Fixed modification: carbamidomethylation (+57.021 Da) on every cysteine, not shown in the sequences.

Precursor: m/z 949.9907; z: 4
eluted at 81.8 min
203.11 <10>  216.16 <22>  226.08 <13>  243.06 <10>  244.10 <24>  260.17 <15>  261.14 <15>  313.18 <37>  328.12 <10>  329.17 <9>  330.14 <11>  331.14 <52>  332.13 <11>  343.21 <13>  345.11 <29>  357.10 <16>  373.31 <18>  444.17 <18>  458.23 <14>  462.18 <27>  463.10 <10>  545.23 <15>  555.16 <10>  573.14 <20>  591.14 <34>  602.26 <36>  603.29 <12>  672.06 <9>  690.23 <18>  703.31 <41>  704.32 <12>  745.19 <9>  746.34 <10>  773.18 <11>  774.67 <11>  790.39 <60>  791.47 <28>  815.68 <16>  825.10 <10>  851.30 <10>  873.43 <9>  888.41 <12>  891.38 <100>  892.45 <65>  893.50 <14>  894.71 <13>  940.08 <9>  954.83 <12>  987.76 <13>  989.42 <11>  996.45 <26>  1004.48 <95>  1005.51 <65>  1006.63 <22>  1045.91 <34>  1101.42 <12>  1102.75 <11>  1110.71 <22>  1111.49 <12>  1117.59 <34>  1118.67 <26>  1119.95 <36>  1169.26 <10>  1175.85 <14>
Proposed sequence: DSQMEVNDLLQLVAHTISNQVTNEIITSTGGDLLK (confidence 90%)
Modifications: none; Monoisotopic mass: 3795.9200 Da; Mass error: +3.6 ppm; Share of listed intensity explained: 57%; Cleavages seen: 14 of 34; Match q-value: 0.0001; Protein match: Uncharacterized protein YmcA (ymcA, O31779); Taxon: Bacillus subtilis; Observed mass: 3795.934 Da; Order not shown by the fragments: D1-S2, N7-E24, G31-D32, L34-K35
What each peak is:
y2: 260.17
y3: 373.31
y5: 545.23
y6: 602.26
y7: 703.31
y8: 790.39
y9: 891.38
y10: 1004.48
y11: 1117.59
b2: 203.11
b3: 331.14
b4: 462.18
b5: 591.14
b6: 690.23
y9-H2O: 873.43
b4-H2O: 444.17
b5-H2O: 573.14
b4 13C: 463.10
y6 13C: 603.29
y7 13C: 704.32
y8 13C: 791.47
y9 13C: 892.45
y10 13C: 1005.51
y11 13C: 1118.67

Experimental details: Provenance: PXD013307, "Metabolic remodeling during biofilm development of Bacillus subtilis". Sample species: Bacillus subtilis subsp. subtilis NCIB 3610 = ATCC 6051 = DSM 10. Conditions of this sample: strain: NCIB 3610; material: pellicle biofilm cells; time: 28 h. Digestion of the proteins employed trypsin. These are HCD spectra. Fragment m/z values are accurate only to about 0.5.